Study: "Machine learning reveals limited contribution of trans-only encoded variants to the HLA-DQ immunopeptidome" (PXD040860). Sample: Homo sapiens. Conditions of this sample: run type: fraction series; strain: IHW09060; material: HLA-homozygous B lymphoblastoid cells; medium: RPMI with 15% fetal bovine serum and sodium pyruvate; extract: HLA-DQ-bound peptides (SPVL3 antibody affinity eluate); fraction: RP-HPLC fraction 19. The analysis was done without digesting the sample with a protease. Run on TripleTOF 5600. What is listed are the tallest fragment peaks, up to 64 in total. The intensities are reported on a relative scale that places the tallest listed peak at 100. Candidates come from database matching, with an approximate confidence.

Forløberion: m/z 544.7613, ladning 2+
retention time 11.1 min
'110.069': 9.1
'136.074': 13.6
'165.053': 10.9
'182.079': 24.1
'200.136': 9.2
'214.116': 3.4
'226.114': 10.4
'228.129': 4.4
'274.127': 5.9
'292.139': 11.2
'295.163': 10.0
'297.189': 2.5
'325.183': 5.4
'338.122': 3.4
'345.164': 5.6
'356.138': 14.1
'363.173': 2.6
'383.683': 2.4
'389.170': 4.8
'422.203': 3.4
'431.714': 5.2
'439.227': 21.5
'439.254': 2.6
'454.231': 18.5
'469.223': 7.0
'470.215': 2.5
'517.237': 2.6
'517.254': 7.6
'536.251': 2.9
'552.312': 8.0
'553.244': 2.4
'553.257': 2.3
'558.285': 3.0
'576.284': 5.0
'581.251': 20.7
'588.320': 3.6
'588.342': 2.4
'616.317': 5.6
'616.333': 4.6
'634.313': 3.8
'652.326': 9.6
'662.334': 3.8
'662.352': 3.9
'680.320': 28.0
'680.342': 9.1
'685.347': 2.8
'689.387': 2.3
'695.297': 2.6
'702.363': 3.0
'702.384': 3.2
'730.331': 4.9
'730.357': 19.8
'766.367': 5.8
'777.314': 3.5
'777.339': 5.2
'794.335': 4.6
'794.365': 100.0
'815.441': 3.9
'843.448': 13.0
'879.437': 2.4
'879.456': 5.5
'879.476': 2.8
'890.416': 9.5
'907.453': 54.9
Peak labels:
110.069 → H immonium
136.074 → Y immonium
182.079 → y1
214.116 → VN internal
292.139 → b3-CH4SO
295.163 → y2
325.183 → PQV internal
338.122 → b3-H2O
356.138 → b3
363.173 → HPQ internal
389.170 → b7-NH3 2+
439.227 → PQVN internal
454.231 → b8 2+
517.254 → b5-CH4SO
536.251 → precursor-NH3 2+
552.312 → PQVNI internal
553.257 → a5
581.251 → b5
616.317 → b6-CH4SO
652.326 → a6
680.320 → b6
730.357 → b7-CH4SO
766.367 → a7
777.339 → b7-NH3
794.365 → b7
843.448 → b8-CH4SO
879.456 → a8
890.416 → b8-NH3
907.453 → b8
Putative peptide: AM(+15.99)HPQVNIY, probability 0.98
Modified residues: oxidation on M2 | Formula: C48H73N13O14S | Matched intensity: 74% | Backbone bonds with an ion: 5 of 8 | Protein match: Fascin (FSCN1, Q16658) | Organism: Homo sapiens | Neutral mass: 1087.508 Da | Order not fixed by the main ion series: A1-H3, P4-Q5